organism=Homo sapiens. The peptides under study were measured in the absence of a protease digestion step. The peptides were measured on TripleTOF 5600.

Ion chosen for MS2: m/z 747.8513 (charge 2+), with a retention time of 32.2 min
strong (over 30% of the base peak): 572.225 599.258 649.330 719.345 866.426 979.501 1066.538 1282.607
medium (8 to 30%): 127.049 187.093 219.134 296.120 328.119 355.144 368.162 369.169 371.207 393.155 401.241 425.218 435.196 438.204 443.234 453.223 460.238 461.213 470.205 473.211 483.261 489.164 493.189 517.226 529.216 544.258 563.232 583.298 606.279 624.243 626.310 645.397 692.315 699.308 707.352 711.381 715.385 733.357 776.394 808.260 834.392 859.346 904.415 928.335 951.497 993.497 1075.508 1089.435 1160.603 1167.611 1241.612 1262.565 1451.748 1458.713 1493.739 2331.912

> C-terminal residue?
Aspartate, D.

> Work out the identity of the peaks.
b3+ = 328.12, y3+ = 393.16, y6+ = 719.35, y7+ = 866.43, y8+ = 979.50, y9+ = 1066.54, y11+ = 1282.61

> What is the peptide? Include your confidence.
DPDTSLFINVCRD (0.99)

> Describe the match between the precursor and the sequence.
Theoretical m/z 747.8483; mass error +4.0 ppm.

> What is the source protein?
Cation-independent mannose-6-phosphate receptor (IGF2R, P11717), residues 202 to 214.

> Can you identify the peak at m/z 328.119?
Peak at m/z 328.119, assigned b3+: the first 3 residues (DPD), charge 1+.